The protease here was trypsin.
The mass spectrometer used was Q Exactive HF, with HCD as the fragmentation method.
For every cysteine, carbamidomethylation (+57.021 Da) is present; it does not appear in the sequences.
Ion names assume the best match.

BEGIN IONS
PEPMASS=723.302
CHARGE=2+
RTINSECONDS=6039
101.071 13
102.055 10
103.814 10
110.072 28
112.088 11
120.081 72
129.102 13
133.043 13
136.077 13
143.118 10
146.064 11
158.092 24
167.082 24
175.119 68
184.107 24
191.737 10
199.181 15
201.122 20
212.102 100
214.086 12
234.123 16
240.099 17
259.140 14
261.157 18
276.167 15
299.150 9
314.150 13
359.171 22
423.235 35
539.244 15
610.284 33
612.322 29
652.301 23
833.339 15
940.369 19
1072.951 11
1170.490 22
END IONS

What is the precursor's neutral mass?
1444.589 Da, the result of (m/z minus 1.00728) times 2.

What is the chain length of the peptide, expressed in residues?
Residues: 12.

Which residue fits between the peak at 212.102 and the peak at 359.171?
Subtraction gives 147.069, which matches the residue mass of phenylalanine (F) (147.068).

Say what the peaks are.
175.119 -> y1 +R | 276.167 -> y2 +T | 423.235 -> y3 +F | 652.301 -> y6 +GGD | 212.102 -> b2 +PN | 359.171 -> b3 +F | 158.092 -> y1-NH3 | 259.140 -> y2-NH3 | 184.107 -> a2 | 101.071 -> Q immonium | 112.088 -> R-NH3 immonium | 120.081 -> F immonium | 133.043 -> C(cam) immonium

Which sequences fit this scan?
PNFM[Oxidation]CQGGDFTR
Posterior probability: 99%

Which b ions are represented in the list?
b2 and b3.

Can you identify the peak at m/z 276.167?
m/z 276.167 is identified as y2, representing the last 2 residues (TR), charge 1+.

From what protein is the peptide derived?
Peptidyl-prolyl cis-trans isomerase (cyp1, O65104), residues 65 to 76; the same sequence is also encoded elsewhere (other genes: 1).